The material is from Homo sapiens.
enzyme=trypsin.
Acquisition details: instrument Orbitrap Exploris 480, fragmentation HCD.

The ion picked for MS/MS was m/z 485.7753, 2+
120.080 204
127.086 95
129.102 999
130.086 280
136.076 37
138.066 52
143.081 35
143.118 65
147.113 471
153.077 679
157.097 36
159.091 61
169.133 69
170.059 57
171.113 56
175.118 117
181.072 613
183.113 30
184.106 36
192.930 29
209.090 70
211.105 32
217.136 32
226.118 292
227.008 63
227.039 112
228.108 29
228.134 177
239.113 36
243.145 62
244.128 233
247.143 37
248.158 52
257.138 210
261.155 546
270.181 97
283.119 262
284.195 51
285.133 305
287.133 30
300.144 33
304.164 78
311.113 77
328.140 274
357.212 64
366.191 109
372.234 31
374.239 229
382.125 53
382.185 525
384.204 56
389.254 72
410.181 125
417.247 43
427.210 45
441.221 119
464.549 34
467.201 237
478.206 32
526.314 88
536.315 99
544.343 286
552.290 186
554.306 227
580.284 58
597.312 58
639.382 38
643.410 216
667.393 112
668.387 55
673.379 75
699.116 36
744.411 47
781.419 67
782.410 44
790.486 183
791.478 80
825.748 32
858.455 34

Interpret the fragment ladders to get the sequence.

The precursor, m/z 485.7753 with charge state 2+, has neutral mass 969.536 Da.

y series read C-terminus first; origin at water plus a proton (19.018):
y1 147.113: +128.095 = K
y2 261.155: +114.042 = N
y3 374.239: +113.084 = L/I
y5 544.343: +170.104 = tentatively A + V, or G + L/I, order unknown
y6 643.410: +99.067 = V
y7 790.486: +147.076 = F
The gap from the last y ion to the whole peptide (MH+) is 180.06, which corresponds to H with the terminal +43.01

The b ions, taken from the N-terminus, build up from a proton (1.007):
b1 181.072: +180.065 = H with the terminal +43.01
b2 328.140: +147.068 = F
b3 427.210: +99.070 = V
b5 597.312: +170.102 = tentatively A + V, or G + L/I, order unknown
Difference between MH+ less water and the last b ion: 355.22 = a stretch of undetermined residues

The steps fix [Carbamyl]-HFV(170.102 Da)LNK, where a mass stands for residues that they leave open. L stands for leucine or isoleucine, which have the same mass.

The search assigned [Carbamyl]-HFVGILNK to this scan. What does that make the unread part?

- GI: calculated 170.106, observed 170.102
Calculated mass 969.540 Da; observed 969.536 Da.

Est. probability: 0.90
Identified fragments:
ion	m/z
imm F	120.08
y1-H2O	129.10
y1-NH3	130.09
internal GI-CO	143.12
y1	147.11
a1	153.08
internal VG	157.10
internal GI	171.11
b1	181.07
internal LN	228.13
y2-H2O	243.15
y2-NH3	244.13
internal FV	247.14
y2	261.16
internal VGI	270.18
internal GIL	284.20
a2	300.14
internal FVG	304.16
b2	328.14
y3-NH3	357.21
y3	374.24
internal FVGI	417.25
b3	427.21
y5	544.34
b5	597.31
y6	643.41
y7	790.49